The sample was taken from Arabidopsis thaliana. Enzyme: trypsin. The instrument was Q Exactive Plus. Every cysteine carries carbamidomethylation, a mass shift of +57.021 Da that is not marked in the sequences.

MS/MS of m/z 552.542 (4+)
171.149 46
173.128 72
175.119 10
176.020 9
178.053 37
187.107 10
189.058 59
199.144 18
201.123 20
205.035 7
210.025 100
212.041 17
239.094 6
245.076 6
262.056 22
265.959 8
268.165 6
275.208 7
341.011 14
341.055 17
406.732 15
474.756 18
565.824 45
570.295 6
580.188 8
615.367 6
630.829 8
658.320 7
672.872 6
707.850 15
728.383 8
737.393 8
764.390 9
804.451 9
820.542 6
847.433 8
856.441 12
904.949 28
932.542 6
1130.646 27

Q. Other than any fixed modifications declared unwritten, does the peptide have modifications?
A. The answer is no.

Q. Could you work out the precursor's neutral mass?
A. Neutral mass: 2206.139 Da; formula: (m/z − 1.00728) × 4.

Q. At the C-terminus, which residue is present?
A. That is lysine (K).

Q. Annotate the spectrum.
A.
275.208	y2
804.451	y7
932.542	y8
1130.646	y10
565.824	y10++
672.872	y12++
737.393	y13++
847.433	y15++
904.949	y16++
199.144	b2
728.383	y13-H2O++
268.165	b3-H2O
171.149	a2

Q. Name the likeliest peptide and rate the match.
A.
  VVSIDGYEDVPTKDETALKK - almost certain

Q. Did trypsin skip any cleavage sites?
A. Missed cleavage count: 2; located after K13 and K19.